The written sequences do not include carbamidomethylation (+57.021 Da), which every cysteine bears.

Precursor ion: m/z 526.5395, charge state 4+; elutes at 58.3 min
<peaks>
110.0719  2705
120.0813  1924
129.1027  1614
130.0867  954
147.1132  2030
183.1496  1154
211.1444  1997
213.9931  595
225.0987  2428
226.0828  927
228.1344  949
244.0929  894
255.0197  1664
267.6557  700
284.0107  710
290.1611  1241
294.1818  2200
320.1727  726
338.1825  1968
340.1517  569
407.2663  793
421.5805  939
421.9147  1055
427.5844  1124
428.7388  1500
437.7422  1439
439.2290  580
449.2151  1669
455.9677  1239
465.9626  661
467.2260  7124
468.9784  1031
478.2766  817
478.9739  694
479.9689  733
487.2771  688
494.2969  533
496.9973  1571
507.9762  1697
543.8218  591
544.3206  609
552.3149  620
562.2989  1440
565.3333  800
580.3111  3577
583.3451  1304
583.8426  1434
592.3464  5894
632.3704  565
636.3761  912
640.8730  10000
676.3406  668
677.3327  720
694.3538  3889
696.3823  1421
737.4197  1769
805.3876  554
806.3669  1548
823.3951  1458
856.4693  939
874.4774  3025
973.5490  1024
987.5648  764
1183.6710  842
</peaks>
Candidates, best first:
* HSIELNEPPLVHTAASLFK 99%
Molecular formula: C96H151N25O28
Calculated monoisotopic mass: 2102.1160 Da
Cleavages seen: 17 of 18
Protein: Proteasome subunit beta type-6 (PSMB6, P28072)
Species: Homo sapiens
Neutral mass: 2102.129 Da
Stretches of unproven order: H1-S2
What each peak is: immonium H 110.0719, immonium F 120.0813, y1-H2O 129.1027, y1-NH3 130.0867, y1 147.1132, PL-CO internal 183.1496, PL internal 211.1444, b2 225.0987, NE-H2O internal 226.0828, LN internal 228.1344, NE internal 244.0929, y2 294.1818, b3-H2O 320.1727, b3 338.1825, y3 407.2663, y12³⁺ 427.5844, y8-H2O²⁺ 428.7388, y8²⁺ 437.7422, a4 439.2290, b4-H2O 449.2151, b4 467.2260, y9-H2O²⁺ 478.2766, y9²⁺ 487.2771, y4 494.2969, y10²⁺ 543.8218, y10²⁺ M+1 544.3206, a5 552.3149, b5-H2O 562.2989, y5 565.3333, b5 580.3111, y11-H2O²⁺ 583.3451, y11-H2O²⁺ M+1 583.8426, y11²⁺ 592.3464, y6 636.3761, y12²⁺ 640.8730, b6-H2O 676.3406, b6-NH3 677.3327, b6 694.3538, y13-H2O²⁺ 696.3823, y7 737.4197, b7-H2O 805.3876, b7-NH3 806.3669, b7 823.3951, y8-H2O 856.4693, y8 874.4774, y9 973.5490

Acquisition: The biological material was derived from Homo sapiens. These are HCD spectra.